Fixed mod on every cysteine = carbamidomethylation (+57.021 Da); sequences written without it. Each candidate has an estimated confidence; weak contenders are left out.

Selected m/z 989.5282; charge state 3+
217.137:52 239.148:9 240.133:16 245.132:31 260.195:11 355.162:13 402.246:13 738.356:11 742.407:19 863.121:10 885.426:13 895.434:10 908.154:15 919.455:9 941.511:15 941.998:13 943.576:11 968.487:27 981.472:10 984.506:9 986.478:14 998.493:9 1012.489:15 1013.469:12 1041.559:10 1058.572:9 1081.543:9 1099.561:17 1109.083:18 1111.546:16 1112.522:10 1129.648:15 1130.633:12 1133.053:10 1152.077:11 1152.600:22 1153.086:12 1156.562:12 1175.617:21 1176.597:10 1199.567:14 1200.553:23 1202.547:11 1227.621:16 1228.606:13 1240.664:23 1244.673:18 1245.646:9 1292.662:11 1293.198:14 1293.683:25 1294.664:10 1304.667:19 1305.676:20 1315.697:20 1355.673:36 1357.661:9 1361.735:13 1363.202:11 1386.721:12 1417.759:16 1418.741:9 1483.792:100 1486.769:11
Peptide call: MIIEGGHFTLGAQKPAADADLQLSEILK
Confidence: 99%
Alternative assignments: n/a
Molecular formula: C132H216N34O41S
Explained intensity: 52%
Backbone bonds with an ion: 17 of 27
Source protein: Chromodomain-helicase-DNA-binding protein 1-like (CHD1L, Q86WJ1)
Order not shown by the fragments: M1-I2, I3-E4, G5-H7, A19-D20, L21-Q22, L23-I26, L27-K28
Matched peaks: a2 = 217.137, int PAA = 240.133, b2 = 245.132, y2 = 260.195, int PAAD = 355.162, b7 = 738.356, y14²⁺ = 742.407, b8 = 885.426, y26³⁺ = 908.154, b18²⁺ = 919.455, y8 = 943.576, b9 = 986.478, b20²⁺ = 1012.489, y20²⁺ = 1041.559, b10-H2O = 1081.543, b10 = 1099.561, y10 = 1129.648, b22²⁺ = 1133.053, b11 = 1156.562, b12 = 1227.621, y24²⁺ = 1240.664, y11 = 1244.673, y12 = 1315.697, b13 = 1355.673, y26²⁺ = 1361.735, y13 = 1386.721, b14 = 1483.792

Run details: Sample from Homo sapiens. Recorded for this sample: strain: LoVo. MS2 fragmentation method: HCD.